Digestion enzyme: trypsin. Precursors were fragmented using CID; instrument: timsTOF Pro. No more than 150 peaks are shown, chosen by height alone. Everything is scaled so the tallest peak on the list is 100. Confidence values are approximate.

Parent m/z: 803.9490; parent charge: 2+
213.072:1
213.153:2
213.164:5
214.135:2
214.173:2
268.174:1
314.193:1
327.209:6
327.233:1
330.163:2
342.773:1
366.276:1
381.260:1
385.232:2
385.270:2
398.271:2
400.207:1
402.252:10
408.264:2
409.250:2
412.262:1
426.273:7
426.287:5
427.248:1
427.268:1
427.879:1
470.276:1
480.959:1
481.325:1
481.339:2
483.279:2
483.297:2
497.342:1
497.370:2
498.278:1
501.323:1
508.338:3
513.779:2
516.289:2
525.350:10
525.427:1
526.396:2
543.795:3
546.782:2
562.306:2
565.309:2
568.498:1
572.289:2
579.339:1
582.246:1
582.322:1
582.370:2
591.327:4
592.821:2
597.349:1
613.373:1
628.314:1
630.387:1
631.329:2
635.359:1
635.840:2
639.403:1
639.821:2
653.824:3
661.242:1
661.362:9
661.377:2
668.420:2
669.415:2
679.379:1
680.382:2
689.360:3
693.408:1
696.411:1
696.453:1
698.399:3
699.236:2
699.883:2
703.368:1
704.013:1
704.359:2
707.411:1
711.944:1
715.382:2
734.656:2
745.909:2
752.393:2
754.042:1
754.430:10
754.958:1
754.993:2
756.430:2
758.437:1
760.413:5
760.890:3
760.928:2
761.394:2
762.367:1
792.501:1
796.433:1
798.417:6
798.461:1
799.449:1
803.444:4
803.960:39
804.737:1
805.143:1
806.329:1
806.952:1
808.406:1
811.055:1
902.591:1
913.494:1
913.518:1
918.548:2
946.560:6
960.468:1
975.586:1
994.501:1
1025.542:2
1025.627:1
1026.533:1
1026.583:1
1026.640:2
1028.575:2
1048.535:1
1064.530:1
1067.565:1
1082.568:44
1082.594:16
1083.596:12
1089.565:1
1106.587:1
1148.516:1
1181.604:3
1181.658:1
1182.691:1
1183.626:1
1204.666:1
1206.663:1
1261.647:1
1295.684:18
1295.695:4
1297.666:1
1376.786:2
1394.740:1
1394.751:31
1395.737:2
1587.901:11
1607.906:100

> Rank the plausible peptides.
  VLVNVGGGIHC[Carbamidomethyl]VGIGR (confidence 99%)

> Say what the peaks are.
y11 = 1082.568, p 2+ = 803.960, y13 = 1295.684, b5 = 525.350, y4 = 402.252, y15 2+ = 754.430, y6 = 661.362, b4 = 426.273, b10 = 946.560, internal-LVN = 327.209, y7 = 798.417, b2 = 213.164, y12 2+ = 591.327, y14-NH3 2+ = 689.360, b6 = 582.370, y10 = 1025.542, y4-NH3 = 385.232, b4-H2O = 408.264, b4-NH3 = 409.250, y13-NH3 2+ = 639.821, y15-NH3 2+ = 745.909, a8 = 668.420, b8-NH3 = 679.379, b8 = 696.411, y5 = 501.323, y14 = 1394.740, b7 = 639.403, b11 = 1106.587, b11-NH3 = 1089.565, y12 = 1181.658